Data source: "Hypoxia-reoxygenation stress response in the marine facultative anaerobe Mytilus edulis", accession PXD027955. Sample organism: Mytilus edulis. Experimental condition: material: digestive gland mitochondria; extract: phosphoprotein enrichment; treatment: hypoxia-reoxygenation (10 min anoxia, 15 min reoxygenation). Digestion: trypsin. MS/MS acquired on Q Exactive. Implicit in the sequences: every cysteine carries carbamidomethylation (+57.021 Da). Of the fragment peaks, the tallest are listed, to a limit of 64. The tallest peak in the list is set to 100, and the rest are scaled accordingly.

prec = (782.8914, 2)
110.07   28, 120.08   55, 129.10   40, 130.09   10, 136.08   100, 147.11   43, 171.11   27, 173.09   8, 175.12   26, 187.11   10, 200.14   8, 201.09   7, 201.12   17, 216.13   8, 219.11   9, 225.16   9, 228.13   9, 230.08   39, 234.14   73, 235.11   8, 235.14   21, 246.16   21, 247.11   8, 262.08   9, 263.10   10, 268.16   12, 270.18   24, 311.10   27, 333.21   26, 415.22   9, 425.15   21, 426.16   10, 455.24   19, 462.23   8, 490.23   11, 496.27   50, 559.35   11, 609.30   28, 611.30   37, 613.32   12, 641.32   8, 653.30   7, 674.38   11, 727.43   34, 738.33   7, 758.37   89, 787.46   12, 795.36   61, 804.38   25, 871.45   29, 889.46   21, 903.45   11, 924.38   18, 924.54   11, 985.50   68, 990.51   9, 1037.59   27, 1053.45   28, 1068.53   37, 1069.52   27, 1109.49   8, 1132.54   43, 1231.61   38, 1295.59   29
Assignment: LGVYM[Oxidation]NIFDYVSK (very high)
Formula: C73H109N15O21S
Monoisotopic mass: 1563.7643 Da
Precursor mass error: +2.5 ppm
Cleavages seen: 11 of 12
Order taken from the database: L1-G2
Peak assignments: 136.08 immonium Y, 758.37 y6, 234.14 y2, 985.50 y8, 120.08 immonium F, 496.27 y4, 147.11 y1, 1132.54 y9, 129.10 y1-H2O, 1068.53 y9-CH4SO, 611.30 y5, 1295.59 y10, 871.45 y7, 311.10 internal-YM[Oxidation], 171.11 b2, 333.21 y3, 270.18 b3, 425.15 internal-YM[Oxidation]N, 490.23 internal-NIFD, 263.10 internal-FD, 130.09 y1-NH3, 426.16 internal-FDY, 187.11 internal-VS, 228.13 internal-NI, 262.08 internal-M[Oxidation]N, 235.11 internal-FD-CO, 216.13 y2-H2O, 200.14 internal-NI-CO